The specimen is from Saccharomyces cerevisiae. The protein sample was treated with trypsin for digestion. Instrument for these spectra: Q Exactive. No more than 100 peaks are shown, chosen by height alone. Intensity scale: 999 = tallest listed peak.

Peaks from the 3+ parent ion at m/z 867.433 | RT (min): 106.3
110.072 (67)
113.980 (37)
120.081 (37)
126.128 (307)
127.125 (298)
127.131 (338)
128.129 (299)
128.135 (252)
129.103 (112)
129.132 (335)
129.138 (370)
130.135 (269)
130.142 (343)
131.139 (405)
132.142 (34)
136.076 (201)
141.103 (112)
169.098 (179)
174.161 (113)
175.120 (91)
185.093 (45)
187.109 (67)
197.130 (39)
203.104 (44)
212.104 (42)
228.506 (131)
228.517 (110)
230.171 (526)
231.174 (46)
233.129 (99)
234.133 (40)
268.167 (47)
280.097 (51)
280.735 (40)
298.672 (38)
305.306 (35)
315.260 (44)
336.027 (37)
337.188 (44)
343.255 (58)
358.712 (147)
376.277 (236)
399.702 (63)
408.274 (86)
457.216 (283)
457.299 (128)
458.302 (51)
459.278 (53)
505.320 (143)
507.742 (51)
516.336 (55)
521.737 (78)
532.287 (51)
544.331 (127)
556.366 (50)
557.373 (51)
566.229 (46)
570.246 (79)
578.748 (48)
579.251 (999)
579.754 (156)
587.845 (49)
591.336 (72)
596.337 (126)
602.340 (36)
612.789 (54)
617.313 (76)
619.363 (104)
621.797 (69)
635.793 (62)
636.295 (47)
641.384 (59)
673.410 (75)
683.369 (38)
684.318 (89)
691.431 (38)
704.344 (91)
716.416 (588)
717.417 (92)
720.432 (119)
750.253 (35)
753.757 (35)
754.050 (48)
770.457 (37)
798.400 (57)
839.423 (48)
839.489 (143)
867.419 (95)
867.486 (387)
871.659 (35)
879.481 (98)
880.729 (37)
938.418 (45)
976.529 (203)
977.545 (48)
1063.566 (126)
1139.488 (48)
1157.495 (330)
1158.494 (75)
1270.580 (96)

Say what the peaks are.
mz,ion
579.251,b8++
716.416,y4
230.171,tag ion
131.139,reporter ion
129.138,reporter ion
130.142,reporter ion
127.131,reporter ion
129.132,reporter ion
1157.495,b8
126.128,reporter ion
128.129,reporter ion
127.125,reporter ion
457.216,b6++
130.135,reporter ion
128.135,reporter ion
376.277,y1
976.529,y6
136.076,imm(Y)
169.098,internal PA
579.754,b8++ isotope
358.712,y4++
505.320,y2
1063.566,y7
596.337,b3
141.103,internal PA-CO
619.363,y3
879.481,y5
1270.580,b9
717.417,y4 isotope
684.318,b10++
570.246,b8-H2O++
521.737,b7++
1158.494,b8 isotope
187.109,internal VS
110.072,imm(H)
399.702,b5++
635.793,b9++
798.400,b5
459.278,b2
532.287,y7++
1139.488,b8-H2O
268.167,internal PAV
636.295,b9++ isotope
231.174,tag ion isotope
185.093,internal SP
212.104,internal PN
683.369,b4
298.672,b3++
602.340,y3-NH3
132.142,reporter ion isotope

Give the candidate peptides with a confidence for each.
[+229.1629]-QTHSDDEDLPAVSPYPNEK[+229.1629] (confidence 0.99)

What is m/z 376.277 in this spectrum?
The ion at m/z 376.277 is y1, corresponding to the last residue (K), charge 1+.

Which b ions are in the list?
b2, b3, b4, b5, b6, b7, b8, b9 and b10.